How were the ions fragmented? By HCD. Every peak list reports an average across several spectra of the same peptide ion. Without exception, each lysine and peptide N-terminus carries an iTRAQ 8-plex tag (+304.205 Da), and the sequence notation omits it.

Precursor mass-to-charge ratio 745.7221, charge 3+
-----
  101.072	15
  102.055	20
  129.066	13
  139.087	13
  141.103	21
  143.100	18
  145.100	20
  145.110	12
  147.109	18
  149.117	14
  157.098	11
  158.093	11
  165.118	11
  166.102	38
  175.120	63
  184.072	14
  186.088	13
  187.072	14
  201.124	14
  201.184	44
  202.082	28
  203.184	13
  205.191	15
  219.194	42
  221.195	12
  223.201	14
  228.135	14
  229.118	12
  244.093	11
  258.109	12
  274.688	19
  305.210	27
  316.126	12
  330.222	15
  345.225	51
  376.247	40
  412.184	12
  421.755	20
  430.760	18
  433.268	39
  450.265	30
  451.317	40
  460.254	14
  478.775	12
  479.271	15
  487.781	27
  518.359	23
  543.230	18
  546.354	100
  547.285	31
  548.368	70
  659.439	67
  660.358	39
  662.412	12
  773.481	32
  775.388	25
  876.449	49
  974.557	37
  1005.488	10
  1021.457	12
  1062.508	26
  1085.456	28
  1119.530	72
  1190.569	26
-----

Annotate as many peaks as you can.
  175.120 y(1) +R
  345.225 y(3) +AV
  460.254 y(4) +D
  547.285 y(5) +S
  660.358 y(6) +L
  775.388 y(7) +D
  876.449 y(8) +T
  1005.488 y(9) +E
  1062.508 y(10) +G
  1119.530 y(11) +G
  1190.569 y(12) +A
  376.247 b(1) +A
  433.268 b(2) +G
  546.354 b(3) +L
  659.439 b(4) +I
  773.481 b(5) +N
  974.557 b(8) +SGG
  158.093 y(1)-NH3
  518.359 a(3)
  101.072 GA-CO internal
  129.066 GA internal
  184.072 NS-H2O internal
  186.088 GGA internal
  187.072 GE internal
  201.124 LS internal
  202.082 NS internal
  228.135 IN internal
  229.118 DL internal
  244.093 GGE internal
  316.126 NSGG internal
  102.055 imm(E)
  305.210 tag ion

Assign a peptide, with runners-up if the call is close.
AGLINSGGAAGGETDLSDAVR - 0.99

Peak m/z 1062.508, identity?
It is y(10) at m/z 1062.508: the last 10 residues (GETDLSDAVR), charge 1+.

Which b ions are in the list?
b1, b2, b3, b4, b5 and b8.

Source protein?
Fructose-bisphosphate aldolase class 1 (fbaB, P0A991), residues 284 to 304.

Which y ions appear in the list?
y1, y3, y4, y5, y6, y7, y8, y9, y10, y11 and y12.